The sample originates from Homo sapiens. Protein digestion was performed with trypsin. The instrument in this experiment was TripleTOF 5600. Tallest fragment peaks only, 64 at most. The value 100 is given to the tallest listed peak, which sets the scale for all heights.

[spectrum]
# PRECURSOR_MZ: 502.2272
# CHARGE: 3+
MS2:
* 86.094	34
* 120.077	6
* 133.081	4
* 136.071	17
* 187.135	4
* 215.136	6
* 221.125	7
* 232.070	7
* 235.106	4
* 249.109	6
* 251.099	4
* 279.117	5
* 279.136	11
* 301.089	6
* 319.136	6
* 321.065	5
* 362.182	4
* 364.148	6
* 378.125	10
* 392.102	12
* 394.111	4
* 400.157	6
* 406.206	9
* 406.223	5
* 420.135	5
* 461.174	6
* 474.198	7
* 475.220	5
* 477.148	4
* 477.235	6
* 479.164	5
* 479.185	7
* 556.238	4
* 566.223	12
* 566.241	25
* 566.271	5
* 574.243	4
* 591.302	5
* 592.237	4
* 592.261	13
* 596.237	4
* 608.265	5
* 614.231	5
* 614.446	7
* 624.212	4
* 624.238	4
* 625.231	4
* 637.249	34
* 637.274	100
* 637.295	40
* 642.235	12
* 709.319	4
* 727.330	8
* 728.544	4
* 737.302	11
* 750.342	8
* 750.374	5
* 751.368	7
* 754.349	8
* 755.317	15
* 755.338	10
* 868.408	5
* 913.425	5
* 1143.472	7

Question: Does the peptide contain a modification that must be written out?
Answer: Yes, modified as follows: carbamidomethylation on C9 and carbamidomethylation on C10.

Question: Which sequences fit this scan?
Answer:
  ITFDDYIAC(cam)C(cam)VK (0.99)

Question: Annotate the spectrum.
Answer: 86.09 -> imm L/I, 215.14 -> b2, 364.15 -> TFD internal, 392.10 -> AC(cam)C(cam) internal, 406.21 -> y3, 420.14 -> C(cam)C(cam)V internal, 477.24 -> b4, 566.24 -> y4, 574.24 -> b5-H2O, 592.26 -> b5, 637.27 -> y5, 727.33 -> a6, 737.30 -> b6-H2O, 750.37 -> y6, 755.32 -> b6, 868.41 -> b7, 913.43 -> y7, 1143.47 -> y9

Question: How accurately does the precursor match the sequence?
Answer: The calculated value is m/z 502.2319, and the resulting error is -9.3 ppm.